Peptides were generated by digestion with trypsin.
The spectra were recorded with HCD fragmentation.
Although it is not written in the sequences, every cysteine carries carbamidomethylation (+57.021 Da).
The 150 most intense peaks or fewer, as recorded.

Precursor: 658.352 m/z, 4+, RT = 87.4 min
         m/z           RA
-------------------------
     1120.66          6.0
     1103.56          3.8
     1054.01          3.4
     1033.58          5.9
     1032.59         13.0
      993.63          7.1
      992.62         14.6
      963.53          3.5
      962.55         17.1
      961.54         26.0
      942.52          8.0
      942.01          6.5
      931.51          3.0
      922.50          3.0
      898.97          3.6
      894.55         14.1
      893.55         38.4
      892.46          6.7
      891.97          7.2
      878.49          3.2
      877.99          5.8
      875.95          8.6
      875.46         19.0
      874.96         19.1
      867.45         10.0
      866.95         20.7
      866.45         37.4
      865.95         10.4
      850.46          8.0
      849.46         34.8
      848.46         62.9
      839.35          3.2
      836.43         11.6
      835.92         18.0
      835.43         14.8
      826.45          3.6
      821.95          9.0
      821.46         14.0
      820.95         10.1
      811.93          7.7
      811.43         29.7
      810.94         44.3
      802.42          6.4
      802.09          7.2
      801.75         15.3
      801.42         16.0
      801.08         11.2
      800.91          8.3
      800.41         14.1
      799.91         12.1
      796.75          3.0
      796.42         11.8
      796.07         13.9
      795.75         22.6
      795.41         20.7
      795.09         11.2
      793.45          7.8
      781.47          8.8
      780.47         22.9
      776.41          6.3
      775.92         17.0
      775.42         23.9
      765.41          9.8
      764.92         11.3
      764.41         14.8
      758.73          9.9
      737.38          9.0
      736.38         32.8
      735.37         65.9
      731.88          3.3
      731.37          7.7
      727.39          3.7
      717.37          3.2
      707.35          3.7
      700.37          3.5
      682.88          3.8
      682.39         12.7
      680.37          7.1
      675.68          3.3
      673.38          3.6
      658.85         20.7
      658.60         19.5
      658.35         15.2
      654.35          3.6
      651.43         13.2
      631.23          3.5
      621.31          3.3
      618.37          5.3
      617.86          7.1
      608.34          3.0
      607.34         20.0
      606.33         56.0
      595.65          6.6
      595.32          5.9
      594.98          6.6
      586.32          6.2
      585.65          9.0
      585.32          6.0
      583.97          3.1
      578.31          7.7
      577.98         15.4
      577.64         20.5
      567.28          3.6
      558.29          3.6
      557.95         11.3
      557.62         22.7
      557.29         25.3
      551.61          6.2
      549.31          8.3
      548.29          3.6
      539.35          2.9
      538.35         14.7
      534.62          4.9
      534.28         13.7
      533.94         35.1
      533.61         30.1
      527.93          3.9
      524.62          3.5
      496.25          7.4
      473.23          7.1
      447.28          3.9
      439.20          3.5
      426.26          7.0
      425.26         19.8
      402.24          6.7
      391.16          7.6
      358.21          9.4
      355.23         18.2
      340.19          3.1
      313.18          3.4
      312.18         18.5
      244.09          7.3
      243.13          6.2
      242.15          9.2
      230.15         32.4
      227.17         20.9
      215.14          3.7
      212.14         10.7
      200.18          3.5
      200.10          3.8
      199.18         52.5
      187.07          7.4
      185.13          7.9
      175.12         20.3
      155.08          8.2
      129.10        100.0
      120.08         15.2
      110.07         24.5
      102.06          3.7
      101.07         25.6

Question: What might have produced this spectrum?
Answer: {"TKQDFQELIKTEHALLEGFNIR": "near certain"}

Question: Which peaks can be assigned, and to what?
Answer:
- 101.07: immonium Q
- 102.06: immonium E
- 110.07: immonium H
- 120.08: immonium F
- 175.12: y1+
- 212.14: b2-H2O+
- 230.15: b2+
- 340.19: b3-H2O+
- 358.21: b3+
- 391.16: QDF internal
- 402.24: y3+
- 439.20: b7++
- 473.23: b4+
- 496.25: KTEH internal
- 533.61: b13+++
- 533.94: b13+++ iso1
- 534.28: b13+++ iso2
- 534.62: b13+++ iso3
- 549.31: y4+
- 557.29: b14+++
- 557.62: b14+++ iso1
- 557.95: b14+++ iso2
- 558.29: b14+++ iso3
- 585.32: y10++
- 594.98: b15+++
- 595.32: b15+++ iso1
- 595.65: b15+++ iso2
- 606.33: y5+
- 607.34: y5+ iso1
- 608.34: y5+ iso2
- 658.35: p++++
- 658.60: p++++ iso1
- 658.85: p++++ iso2
- 675.68: b17+++
- 700.37: y12++
- 717.37: y6-H2O+
- 731.37: b12++
- 731.88: b12++ iso1
- 735.37: y6+
- 736.38: y6+ iso1
- 737.38: y6+ iso2
- 764.41: y13++
- 764.92: y13++ iso1
- 765.41: y13++ iso2
- 799.91: b13++
- 800.41: b13++ iso1
- 800.91: b13++ iso2
- 801.08: y20+++
- 801.42: y20+++ iso1
- 801.75: y20+++ iso2
- 802.09: y20+++ iso3
- 820.95: y14++
- 835.43: b14++
- 835.92: b14++ iso1
- 836.43: b14++ iso2
- 848.46: y7+
- 849.46: y7+ iso1
- 850.46: y7+ iso2
- 891.97: b15++
- 942.01: y16++
- 942.52: y16++ iso1
- 961.54: y8+
- 962.55: y8+ iso1
- 1032.59: y9+
- 1103.56: b9+

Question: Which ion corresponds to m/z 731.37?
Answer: mz=731.37; ion=b12++; description=the first 12 residues (TKQDFQELIKTE), charge 2+

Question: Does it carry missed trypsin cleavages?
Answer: It contains 2, located after K2 and K10.

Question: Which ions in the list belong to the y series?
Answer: y1, y3, y4, y5, y6, y7, y8, y9, y10, y12, y13, y14, y16 and y20.